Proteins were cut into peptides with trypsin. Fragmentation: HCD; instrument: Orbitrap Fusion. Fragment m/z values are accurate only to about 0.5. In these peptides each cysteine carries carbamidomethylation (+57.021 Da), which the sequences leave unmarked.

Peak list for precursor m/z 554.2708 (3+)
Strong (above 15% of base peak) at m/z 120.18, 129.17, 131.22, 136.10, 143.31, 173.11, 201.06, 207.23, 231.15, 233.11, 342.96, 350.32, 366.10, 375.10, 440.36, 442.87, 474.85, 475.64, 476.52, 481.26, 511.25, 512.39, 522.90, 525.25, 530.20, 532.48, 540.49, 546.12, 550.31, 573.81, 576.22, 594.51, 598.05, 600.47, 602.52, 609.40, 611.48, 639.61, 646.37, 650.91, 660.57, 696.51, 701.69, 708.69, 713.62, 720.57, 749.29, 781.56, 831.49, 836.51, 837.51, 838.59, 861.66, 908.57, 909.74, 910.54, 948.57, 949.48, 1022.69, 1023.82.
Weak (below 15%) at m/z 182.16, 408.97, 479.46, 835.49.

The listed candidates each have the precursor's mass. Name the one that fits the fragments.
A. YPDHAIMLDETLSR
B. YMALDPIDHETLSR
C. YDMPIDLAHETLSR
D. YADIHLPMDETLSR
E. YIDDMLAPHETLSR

Answer: D
Count the b and y ions that match: 5 for A, 7 for B, 4 for C, 10 for D and 7 for E.

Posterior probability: 95%
Ion assignments:
mz,ion
476.52,y4+
720.57,y6+
948.57,y8+
474.85,y8++
350.32,b3+
600.47,b5+
713.62,b6+
207.23,a2+
136.10,imm(Y)